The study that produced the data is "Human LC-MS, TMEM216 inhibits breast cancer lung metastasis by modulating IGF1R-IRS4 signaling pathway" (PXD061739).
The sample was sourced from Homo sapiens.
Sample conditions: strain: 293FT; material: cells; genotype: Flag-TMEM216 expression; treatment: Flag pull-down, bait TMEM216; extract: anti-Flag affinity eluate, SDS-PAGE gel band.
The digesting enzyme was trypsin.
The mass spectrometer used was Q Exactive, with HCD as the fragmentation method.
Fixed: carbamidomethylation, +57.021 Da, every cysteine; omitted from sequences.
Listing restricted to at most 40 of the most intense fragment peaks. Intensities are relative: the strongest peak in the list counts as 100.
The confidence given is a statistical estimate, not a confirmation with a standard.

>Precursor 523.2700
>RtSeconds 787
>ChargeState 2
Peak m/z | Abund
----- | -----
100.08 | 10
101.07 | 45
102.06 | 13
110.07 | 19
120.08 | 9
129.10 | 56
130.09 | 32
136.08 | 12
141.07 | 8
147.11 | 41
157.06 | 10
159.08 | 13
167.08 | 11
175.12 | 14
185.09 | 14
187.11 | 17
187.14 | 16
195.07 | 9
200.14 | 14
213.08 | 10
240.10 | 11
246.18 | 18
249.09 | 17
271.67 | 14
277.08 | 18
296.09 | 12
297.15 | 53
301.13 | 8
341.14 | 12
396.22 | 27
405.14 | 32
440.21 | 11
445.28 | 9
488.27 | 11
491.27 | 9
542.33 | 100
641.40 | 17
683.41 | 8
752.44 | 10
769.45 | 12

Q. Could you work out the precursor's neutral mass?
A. By the relation M = (m/z − 1.00728) × 2, M is 1044.525 Da.

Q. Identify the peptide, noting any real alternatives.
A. M[Oxidation]EQVPAQVK (0.99)

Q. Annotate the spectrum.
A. {"y1": 147.11, "y2": 246.18, "y4": 445.28, "y5": 542.33, "y5^2+": 271.67, "y6": 641.40, "y7": 769.45, "b2": 277.08, "b3": 405.14, "y1-H2O": 129.10, "y1-NH3": 130.09, "y7-NH3": 752.44, "b2-CH4SO": 213.08, "b3-CH4SO": 341.14, "b4-CH4SO": 440.21, "a2": 249.09, "precursor-CH4SO^2+": 491.27, "internal-PAQ": 297.15, "internal-QVPA": 396.22, "imm(Q)": 101.07, "imm(E)": 102.06}